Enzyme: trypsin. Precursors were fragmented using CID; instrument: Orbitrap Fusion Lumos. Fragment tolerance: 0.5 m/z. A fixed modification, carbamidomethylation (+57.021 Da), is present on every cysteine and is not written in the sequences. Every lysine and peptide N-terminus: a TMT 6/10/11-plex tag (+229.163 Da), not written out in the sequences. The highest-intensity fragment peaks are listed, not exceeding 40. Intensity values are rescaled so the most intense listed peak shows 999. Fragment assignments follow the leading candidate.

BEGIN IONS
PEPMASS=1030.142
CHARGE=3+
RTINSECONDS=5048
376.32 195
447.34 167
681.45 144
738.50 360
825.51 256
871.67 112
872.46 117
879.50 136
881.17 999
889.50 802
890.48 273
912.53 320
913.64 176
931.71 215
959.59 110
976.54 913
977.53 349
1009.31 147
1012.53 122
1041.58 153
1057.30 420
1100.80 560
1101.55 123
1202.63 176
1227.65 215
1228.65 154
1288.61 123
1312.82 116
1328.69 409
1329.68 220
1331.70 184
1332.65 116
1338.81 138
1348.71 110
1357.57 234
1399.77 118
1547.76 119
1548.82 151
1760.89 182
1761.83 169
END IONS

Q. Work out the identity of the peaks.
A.
376.32 → y1
447.34 → y2
681.45 → y4
738.50 → y5
825.51 → y6
879.50 → y15++
881.17 → b14++
889.50 → b6
890.48 → b6 iso1
912.53 → y7
913.64 → y7 iso1
931.71 → b15++
959.59 → b7-NH3
976.54 → b7
977.53 → b7 iso1
1041.58 → y8
1057.30 → y18++
1100.80 → y19++
1202.63 → b9
1227.65 → y10
1228.65 → y10 iso1
1312.82 → b23-H2O++
1328.69 → y11
1329.68 → y11 iso1
1331.70 → b10
1332.65 → b10 iso1
1357.57 → b24++
1547.76 → b12
1760.89 → b14
1761.83 → b14 iso1

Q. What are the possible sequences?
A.
1) SENESLSPEESENVTGEESSGSM[+15.9949]AK | secure

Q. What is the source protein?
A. Actin-histidine N-methyltransferase (Setd3, Q91WC0), residues 565 to 589.